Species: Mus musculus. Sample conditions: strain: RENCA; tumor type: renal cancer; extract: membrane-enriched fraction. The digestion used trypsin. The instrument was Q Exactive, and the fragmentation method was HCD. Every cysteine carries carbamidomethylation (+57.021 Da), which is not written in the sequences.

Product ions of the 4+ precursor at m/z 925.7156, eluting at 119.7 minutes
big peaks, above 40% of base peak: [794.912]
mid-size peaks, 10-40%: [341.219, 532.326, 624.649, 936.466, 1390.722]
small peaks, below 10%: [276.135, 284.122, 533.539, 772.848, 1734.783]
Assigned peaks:
* 532.33 = y4
* 794.91 = y14^2
* 936.47 = y17^2
* 624.65 = y17^3
* 341.22 = b3
* 1390.72 = b12
* 276.14 = int. FQ
* 284.12 = int. PGE
Assignment: LNLLQSHPQEVMYFQPGEPPGPVEDDHIPFLR
Assignment confidence: 0.60
Alternatives: something unlisted 0.40
Observed mass: 3698.833 Da